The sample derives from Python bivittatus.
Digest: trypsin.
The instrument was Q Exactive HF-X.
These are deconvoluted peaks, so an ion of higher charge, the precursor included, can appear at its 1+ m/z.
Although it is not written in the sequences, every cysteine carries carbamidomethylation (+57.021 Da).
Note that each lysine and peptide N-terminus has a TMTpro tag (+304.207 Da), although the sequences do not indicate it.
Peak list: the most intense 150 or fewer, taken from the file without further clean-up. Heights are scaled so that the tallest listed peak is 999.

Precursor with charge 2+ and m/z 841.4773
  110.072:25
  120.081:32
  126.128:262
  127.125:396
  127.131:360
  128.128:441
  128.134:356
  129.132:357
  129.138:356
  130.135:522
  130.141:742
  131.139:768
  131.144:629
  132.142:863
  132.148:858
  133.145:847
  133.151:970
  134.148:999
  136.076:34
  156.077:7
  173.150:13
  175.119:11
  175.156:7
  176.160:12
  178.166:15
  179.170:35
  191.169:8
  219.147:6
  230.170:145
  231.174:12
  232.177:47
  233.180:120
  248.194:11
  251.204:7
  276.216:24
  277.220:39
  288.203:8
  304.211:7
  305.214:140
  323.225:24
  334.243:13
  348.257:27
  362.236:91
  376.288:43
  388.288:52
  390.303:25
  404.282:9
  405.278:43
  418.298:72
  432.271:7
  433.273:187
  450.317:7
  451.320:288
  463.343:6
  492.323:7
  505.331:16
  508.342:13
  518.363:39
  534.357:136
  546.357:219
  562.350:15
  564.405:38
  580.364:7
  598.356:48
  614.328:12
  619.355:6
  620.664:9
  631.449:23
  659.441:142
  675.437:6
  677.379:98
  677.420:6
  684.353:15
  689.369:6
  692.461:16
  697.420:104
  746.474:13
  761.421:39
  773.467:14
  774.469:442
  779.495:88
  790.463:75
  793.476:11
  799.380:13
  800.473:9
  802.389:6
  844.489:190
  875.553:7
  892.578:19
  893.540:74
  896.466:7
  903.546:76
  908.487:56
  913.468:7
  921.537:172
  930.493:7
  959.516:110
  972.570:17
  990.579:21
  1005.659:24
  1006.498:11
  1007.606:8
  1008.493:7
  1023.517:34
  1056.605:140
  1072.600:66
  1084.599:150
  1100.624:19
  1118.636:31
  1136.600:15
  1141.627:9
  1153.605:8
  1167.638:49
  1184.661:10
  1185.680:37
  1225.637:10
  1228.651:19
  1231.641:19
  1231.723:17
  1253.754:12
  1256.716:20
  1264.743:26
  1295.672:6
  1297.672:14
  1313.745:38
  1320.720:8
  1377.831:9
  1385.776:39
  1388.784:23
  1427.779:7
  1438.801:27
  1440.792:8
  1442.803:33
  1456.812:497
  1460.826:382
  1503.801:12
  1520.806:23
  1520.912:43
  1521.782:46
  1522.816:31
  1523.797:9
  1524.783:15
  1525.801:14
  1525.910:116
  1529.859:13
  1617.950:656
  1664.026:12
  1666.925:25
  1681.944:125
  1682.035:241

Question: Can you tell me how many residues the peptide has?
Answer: Number of residues: 9.

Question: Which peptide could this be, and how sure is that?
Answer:
1. GALLDFYM(+15.99)K (confidence 99%)

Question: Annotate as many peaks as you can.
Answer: 134.148 (reporter); 133.151 (reporter); 132.142 (reporter); 132.148 (reporter); 133.145 (reporter); 131.139 (reporter); 130.141 (reporter); 131.144 (reporter); 130.135 (reporter); 774.469 (b5); 128.128 (reporter); 127.125 (reporter); 127.131 (reporter); 129.132 (reporter); 128.134 (reporter); 129.138 (reporter); 451.320 (y1); 126.128 (reporter); 546.357 (b3); 844.489 (y4-CH4SO); 433.273 (b2); 921.537 (b6); 1084.599 (b7); 659.441 (b4); 1056.605 (a7); 305.214 (whole tag); 534.357 (y2-CH4SO); 1681.944 (precursor); 959.516 (y5-CH4SO); 697.420 (y3-CH4SO); 362.236 (b1); 893.540 (a6); 1072.600 (y6-CH4SO); 908.487 (y4); 1167.638 (b8-CH4SO); 598.356 (y2); 405.278 (a2); 518.363 (a3); 761.421 (y3); 1185.680 (y7-CH4SO); 136.076 (imm. Y); 1023.517 (y5); 120.081 (imm. F); 631.449 (a4); 1256.716 (y8-CH4SO); 1231.641 (b8); 1136.600 (y6); 334.243 (a1); 746.474 (a5); 1320.720 (y8)

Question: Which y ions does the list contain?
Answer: y1, y2, y3, y4, y5, y6 and y8.

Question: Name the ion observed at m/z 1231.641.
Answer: Assignment for m/z 1231.641: b8, i.e. the first 8 residues (GALLDFYM), charge 1+.

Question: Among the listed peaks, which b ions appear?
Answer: b1, b2, b3, b4, b5, b6, b7 and b8.

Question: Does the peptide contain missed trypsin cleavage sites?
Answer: The peptide contains none.